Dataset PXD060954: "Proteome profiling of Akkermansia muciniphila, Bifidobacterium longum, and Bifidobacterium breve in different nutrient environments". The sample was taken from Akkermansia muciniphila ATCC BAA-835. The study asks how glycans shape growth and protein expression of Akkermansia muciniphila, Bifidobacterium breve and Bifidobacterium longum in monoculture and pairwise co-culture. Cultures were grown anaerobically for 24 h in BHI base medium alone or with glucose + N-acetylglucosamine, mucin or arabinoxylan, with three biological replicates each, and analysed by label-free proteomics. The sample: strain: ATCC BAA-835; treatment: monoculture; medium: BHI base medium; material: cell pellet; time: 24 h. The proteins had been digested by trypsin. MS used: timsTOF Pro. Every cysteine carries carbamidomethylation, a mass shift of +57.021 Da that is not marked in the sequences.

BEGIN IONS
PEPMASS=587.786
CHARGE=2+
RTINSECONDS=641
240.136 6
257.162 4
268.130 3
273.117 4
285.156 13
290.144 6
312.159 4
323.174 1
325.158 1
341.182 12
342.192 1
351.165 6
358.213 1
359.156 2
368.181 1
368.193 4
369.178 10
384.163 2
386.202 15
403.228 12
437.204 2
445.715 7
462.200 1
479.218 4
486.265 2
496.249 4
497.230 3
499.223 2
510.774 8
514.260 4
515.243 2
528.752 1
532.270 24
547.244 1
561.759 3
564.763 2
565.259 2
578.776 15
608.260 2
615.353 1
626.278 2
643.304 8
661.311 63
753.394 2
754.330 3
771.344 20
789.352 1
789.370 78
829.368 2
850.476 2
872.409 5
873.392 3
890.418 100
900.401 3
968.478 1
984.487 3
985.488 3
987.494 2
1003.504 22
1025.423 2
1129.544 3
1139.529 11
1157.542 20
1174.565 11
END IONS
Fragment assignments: 890.418 = y(7)+ | 789.370 = y(6)+ | 661.311 = y(5)+ | 532.270 = y(4)+ | 1003.504 = y(8)+ | 386.202 = b(4)+ | 578.776 = prec-H2O++ | 285.156 = b(3)+ | 403.228 = y(3)+ | 1174.565 = prec+ | 369.178 = b(4)-NH3+ | 643.304 = b(6)+ | 445.715 = y(7)++ | 290.144 = y(2)+ | 872.409 = y(7)-H2O+ | 368.193 = b(4)-H2O+ | 496.249 = b(5)-H2O+ | 273.117 = y(2)-NH3+ | 257.162 = a(3)+ | 514.260 = b(5)+ | 268.130 = b(3)-NH3+ | 985.488 = y(8)-H2O+ | 873.392 = y(7)-NH3+ | 754.330 = b(7)-H2O+ | 497.230 = b(5)-NH3+ | 515.243 = y(4)-NH3+ | 437.204 = y(7)-NH3++ | 626.278 = b(6)-NH3+ | 359.156 = int(TQE) | 486.265 = a(5)+
Best hit: GNITQEELDR, 99%
Formula: C47H79N15O20
Source protein: Peptidase M16 domain protein (Amuc_0576, B2UPD6)
Protein positions: 829-838
Taxon: Akkermansia muciniphila
Precursor neutral mass: 1173.557 Da
Residues whose order the peaks leave open: G1-N2, D9-R10